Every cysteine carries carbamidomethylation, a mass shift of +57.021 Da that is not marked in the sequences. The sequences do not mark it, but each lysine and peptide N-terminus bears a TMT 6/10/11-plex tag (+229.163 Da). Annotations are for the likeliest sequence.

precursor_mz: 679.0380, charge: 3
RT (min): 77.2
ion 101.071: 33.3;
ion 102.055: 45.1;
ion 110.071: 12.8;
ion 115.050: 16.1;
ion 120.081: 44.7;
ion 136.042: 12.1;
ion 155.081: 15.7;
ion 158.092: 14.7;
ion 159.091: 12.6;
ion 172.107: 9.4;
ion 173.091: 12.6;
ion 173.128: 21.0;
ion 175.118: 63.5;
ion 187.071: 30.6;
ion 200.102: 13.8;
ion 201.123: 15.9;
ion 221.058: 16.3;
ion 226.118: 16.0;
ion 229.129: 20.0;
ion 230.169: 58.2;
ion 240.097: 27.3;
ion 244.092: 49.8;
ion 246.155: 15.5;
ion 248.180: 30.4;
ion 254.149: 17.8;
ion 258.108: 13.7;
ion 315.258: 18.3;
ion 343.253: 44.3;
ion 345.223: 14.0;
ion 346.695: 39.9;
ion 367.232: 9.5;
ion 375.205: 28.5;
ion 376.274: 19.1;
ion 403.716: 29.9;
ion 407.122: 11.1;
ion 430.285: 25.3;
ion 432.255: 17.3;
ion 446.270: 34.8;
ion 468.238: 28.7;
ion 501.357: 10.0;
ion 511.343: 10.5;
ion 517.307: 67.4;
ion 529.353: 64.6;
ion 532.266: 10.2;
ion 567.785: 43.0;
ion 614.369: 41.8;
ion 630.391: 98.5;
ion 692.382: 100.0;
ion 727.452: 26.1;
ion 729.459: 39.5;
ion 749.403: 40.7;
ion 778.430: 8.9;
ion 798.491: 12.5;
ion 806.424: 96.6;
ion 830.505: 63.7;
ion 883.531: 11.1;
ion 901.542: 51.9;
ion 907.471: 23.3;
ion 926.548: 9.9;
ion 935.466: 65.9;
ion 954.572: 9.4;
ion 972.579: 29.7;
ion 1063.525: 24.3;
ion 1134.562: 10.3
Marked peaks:
b4	692.382
y6	630.391
b6	806.424
y5	517.307
b7	935.466
b3	529.353
y8	830.505
y1	175.118
tag ion	230.169
y9	901.542
internal GGE	244.092
immonium E	102.055
b1	343.253
b5	749.403
y7	729.459
y4	446.270
immonium Q	101.071
internal GE	187.071
y10	972.579
internal EQ-H2O	240.097
b2	430.285
b8	1063.525
a7	907.471
internal TV-CO	173.128
y2-NH3	229.129
a1	315.258
internal M(+31.99)G	221.058
internal GG	115.050
internal TV	201.123
internal AT-H2O	155.081
y2	246.155
y1-NH3	158.092
y3	345.223
internal QA	200.102
internal EQ	258.108
internal AT	173.091
internal M(+31.99)GGE	407.122
y9-H2O	883.531
b3-H2O	511.343
b9	1134.562
a3	501.357
y10-H2O	954.572
internal QA-CO	172.107
a6	778.430
What it could be: {"ISVM(+31.99)GGEQAATVLATVAR": "highly likely, 90%"}
Chemical formula: C83[13C]4H152N23[15N]O29S
Mass error: -3.0 ppm
Share of listed intensity explained: 76%
Bond coverage: 17 of 17
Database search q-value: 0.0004
Organism: Mus musculus
Observed mass: 2034.092 Da
Order not fixed by the main ion series: none

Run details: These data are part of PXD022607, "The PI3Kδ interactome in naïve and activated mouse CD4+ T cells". The sample derives from Mus musculus. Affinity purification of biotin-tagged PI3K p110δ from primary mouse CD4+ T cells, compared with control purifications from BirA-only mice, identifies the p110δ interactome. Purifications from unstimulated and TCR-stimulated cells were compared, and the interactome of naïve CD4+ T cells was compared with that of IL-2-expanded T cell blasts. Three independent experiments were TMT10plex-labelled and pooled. Experimental condition: material: CD4+ T cell blasts; extract: streptavidin affinity purification; mixed: p110δ-AviTag vs control pull-down, unstimulated vs TCR-stimulated. Proteolysis was carried out with trypsin. The mass spectrometer used was Q Exactive Plus, with HCD as the fragmentation method.